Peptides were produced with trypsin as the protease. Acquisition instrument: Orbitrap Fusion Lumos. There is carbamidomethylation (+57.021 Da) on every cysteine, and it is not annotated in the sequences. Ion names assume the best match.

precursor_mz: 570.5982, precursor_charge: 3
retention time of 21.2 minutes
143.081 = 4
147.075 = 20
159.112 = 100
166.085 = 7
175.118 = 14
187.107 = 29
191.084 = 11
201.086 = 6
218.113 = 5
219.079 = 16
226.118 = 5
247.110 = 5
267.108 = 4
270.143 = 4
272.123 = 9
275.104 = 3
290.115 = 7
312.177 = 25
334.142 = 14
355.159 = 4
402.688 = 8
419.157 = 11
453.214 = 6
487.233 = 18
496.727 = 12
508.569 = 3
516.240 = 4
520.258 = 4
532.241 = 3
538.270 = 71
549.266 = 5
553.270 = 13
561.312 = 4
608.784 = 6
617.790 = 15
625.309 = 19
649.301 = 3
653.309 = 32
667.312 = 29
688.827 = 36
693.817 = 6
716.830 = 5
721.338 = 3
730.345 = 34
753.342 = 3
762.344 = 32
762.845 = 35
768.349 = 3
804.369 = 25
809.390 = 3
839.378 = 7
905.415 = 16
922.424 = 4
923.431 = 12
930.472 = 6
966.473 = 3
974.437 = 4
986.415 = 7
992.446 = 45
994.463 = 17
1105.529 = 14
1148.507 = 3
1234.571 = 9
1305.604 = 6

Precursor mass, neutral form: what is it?
First m/z − 1.00728, then × 3: 1708.773 Da.

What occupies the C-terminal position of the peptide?
R = arginine.

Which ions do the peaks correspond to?
159.11 a(2), 538.27 y(4), 992.45 y(8), 688.83 y(12)(2+), 762.85 y(13)(2+) 13C, 730.35 y(13)-CH4SO(2+), 762.34 y(13)(2+), 653.31 y(11)(2+), 187.11 b(2), 667.31 y(5), 312.18 y(2), 804.37 y(6), 219.08 int. M(ox)A, 905.42 y(7), 617.79 y(10)(2+), 334.14 b(3), 175.12 y(1), 1105.53 y(9), 553.27 y(9)(2+), 496.73 y(8)(2+), 191.08 int. M(ox)A-CO, 419.16 int. M(ox)AAE, 1234.57 y(10), 272.12 int. AAE, 402.69 y(6)(2+), 290.12 int. M(ox)AA, 608.78 y(10)-H2O(2+), 453.21 y(7)(2+), 201.09 int. AE, 1305.60 y(11), 247.11 int. VM(ox), 549.27 precursor-CH4SO(3+), 143.08 int. AA, 520.26 y(4)-H2O, 267.11 int. HE, 974.44 y(8)-H2O, 270.14 b(3)-CH4SO, 508.57 y(13)(3+), 753.34 y(13)-H2O(2+), 649.30 y(5)-H2O

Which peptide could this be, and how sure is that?
SVM(ox)AAEISTHEPEHR - confident, 99%